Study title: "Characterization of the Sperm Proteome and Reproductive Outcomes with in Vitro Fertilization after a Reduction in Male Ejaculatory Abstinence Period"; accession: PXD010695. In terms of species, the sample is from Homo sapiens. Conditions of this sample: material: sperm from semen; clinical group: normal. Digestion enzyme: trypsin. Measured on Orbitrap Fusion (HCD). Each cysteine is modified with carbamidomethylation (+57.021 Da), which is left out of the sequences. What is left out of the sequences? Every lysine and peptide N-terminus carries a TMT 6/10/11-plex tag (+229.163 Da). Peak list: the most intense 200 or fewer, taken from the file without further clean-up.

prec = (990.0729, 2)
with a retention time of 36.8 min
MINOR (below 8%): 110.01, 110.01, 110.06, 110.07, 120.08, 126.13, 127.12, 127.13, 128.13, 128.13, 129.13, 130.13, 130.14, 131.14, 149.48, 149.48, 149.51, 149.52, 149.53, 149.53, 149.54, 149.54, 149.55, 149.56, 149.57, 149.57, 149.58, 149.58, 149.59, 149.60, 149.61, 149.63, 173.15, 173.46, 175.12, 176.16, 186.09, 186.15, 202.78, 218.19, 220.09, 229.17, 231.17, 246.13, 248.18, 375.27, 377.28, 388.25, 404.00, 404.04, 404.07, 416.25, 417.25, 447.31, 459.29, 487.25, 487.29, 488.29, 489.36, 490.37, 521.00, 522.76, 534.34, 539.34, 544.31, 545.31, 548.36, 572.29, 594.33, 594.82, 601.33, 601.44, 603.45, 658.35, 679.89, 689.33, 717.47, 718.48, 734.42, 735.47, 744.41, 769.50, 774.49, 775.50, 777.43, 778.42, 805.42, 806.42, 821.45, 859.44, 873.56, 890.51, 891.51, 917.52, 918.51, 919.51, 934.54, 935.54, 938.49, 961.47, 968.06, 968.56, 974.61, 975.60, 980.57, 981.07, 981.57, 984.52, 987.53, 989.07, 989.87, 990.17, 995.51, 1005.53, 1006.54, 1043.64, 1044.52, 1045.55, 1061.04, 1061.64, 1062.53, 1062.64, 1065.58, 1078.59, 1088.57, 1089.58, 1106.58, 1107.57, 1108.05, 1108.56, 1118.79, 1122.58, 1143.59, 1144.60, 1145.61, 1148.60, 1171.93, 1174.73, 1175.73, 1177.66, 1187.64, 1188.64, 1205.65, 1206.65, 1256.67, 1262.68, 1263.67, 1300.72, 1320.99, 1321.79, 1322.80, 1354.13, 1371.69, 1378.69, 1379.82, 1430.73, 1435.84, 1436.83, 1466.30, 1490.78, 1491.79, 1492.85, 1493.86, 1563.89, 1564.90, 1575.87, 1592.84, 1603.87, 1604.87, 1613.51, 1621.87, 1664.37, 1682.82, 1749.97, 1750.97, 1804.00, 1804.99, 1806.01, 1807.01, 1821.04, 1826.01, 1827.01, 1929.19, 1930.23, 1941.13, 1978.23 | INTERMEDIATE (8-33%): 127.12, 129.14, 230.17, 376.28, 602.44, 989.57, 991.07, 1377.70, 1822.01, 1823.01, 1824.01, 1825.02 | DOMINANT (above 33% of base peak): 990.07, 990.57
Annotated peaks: y(1) +K 376.28; y(2) +L 489.36; y(3) +L 602.44; y(4) +D 717.47; y(5) +G 774.49; y(6) +V 873.56; y(7) +T 974.61; y(8) +S 1061.64; y(9) +L 1174.73; y(10) +F 1321.79; y(12) +GG 1435.84; y(13) +G 1492.85; y(14) +A 1563.89; b(1) +W 416.25; b(2) +A 487.29; b(3) +G 544.31; b(4) +G 601.33; b(5) +G 658.35; b(6) +F 805.42; b(7) +L 918.51; b(8) +S 1005.53; b(9) +T 1106.58; b(10) +V 1205.65; b(11) +G 1262.68; b(12) +D 1377.70; b(13) +L 1490.78; b(14) +L 1603.87; y(8)-H2O 1043.64; b(8)-H2O 987.53; b(9)-H2O 1088.57; b(10)-H2O 1187.64; a(1) 388.25; a(2) 459.29; a(6) 777.43; a(7) 890.51; a(9) 1078.59; a(10) 1177.66; a(14) 1575.87; precursor-H2O^2+ 981.07; precursor^2+ 990.07; internal AGG 186.09; F immonium 120.08; cleaved tag 230.17; reporter ion 126.13; reporter ion 127.12; reporter ion 127.12; reporter ion 127.13; reporter ion 128.13; reporter ion 128.13; reporter ion 129.13; reporter ion 129.14; reporter ion 130.13; reporter ion 130.14; reporter ion 131.14; cleaved tag 13C 231.17; y(1) 13C 377.28; b(1) 13C 417.25; b(2) 13C 488.29; y(2) 13C 490.37; b(3) 13C 545.31; y(3) 13C 603.45; y(5) 13C 775.50; b(6) 13C 806.42; a(7) 13C 891.51; b(7) 13C 919.51; y(7) 13C 975.60; precursor-H2O^2+ 13C 981.57; precursor^2+ 13C 990.57; precursor^2+ 13C2 991.07; b(8) 13C 1006.54; y(8) 13C 1062.64; b(9)-H2O 13C 1089.58; y(9) 13C 1175.73; b(10)-H2O 13C 1188.64; b(10) 13C 1206.65; b(11) 13C 1263.67; y(10) 13C 1322.80; b(13) 13C 1491.79; y(13) 13C 1493.86; y(14) 13C 1564.90; b(14) 13C 1604.87
Rank 1: WAGGGFLSTVGDLLK
Reliability: secure
Modified residues: only the fixed ones
Chemical formula: C87[13C]8H149N19[15N]2O24
Calculated monoisotopic mass: 1978.1293 Da
Matched intensity: 73%
Organism: Homo sapiens
Observed mass: 1978.131 Da
Stretches of unproven order: none